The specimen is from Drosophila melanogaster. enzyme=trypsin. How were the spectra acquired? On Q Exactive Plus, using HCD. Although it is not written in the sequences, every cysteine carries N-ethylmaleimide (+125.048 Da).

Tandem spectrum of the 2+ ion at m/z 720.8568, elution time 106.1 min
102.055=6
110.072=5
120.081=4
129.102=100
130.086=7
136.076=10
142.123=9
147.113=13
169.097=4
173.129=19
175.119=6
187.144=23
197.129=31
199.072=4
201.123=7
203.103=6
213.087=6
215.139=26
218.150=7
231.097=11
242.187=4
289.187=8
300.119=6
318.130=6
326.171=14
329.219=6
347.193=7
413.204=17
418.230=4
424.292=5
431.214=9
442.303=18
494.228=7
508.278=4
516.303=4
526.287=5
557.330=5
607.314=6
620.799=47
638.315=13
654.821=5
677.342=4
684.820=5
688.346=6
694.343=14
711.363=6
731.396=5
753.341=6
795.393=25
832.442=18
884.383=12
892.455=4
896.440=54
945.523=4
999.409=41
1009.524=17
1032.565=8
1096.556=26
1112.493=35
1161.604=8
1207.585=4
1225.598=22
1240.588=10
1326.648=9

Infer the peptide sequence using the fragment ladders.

The precursor is at m/z 720.8568, its charge is 2+, and its neutral mass is 1439.699 Da.

Reading from the C-terminal end, the y series starts at water plus a proton (19.018):
y1 147.113: +128.095 = K
y2 218.150: +71.037 = A
y3 289.187: +71.037 = A
y4 418.230: +129.043 = E
y6 638.315: +220.085 = a gap that may be G + Y (this step gives no order)
y7 753.341: +115.026 = D
y8 884.383: +131.042 = M
y9 999.409: +115.026 = D
y10 1112.493: +113.084 = L/I
y11 1240.588: +128.095 = K
Step from the final y ion to the whole peptide (MH+): 200.12 = a gap that may be L/I + S, or T + V (this step gives no order)

b series, N-terminal end first, starting from the mass of a proton (1.007):
b2 201.123: +200.116 = a gap that may be L/I + S, or T + V (this step gives no order)
b3 329.219: +128.096 = K
b4 442.303: +113.084 = L/I
b5 557.330: +115.027 = D

What the steps support is [200.116 Da]KLDMD[220.085 Da]EAAK; they leave the rest open. Leu and Ile weigh the same, so both are written L.

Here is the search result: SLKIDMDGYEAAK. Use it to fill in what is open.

- SL: calculated 200.116, observed 200.116
- GY: calculated 220.085, observed 220.085
Calculated mass 1439.697 Da; observed 1439.699 Da.

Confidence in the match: 99%
Annotation: 147.113 = y1 | 218.150 = y2 | 289.187 = y3 | 418.230 = y4 | 638.315 = y6 | 753.341 = y7 | 884.383 = y8 | 999.409 = y9 | 1112.493 = y10 | 1240.588 = y11 | 620.799 = y11(2+) | 677.342 = y12(2+) | 201.123 = b2 | 329.219 = b3 | 442.303 = b4 | 557.330 = b5 | 129.102 = y1-H2O | 130.086 = y1-NH3 | 424.292 = b4-H2O | 173.129 = a2 | 102.055 = Imm-E | 136.076 = Imm-Y
Another precursor seems to contribute: ITESLTTSLM(+15.99)AEK, 2+, precursor 720.37. Ions: 215.139 = b2 | 347.193 = y3 | 431.214 = b4 | 494.228 = y4 | 607.314 = y5 | 694.343 = y6 | 795.393 = y7 | 896.440 = y8 | 1009.524 = y9 | 1096.556 = y10 | 1225.598 = y11 | 1326.648 = y12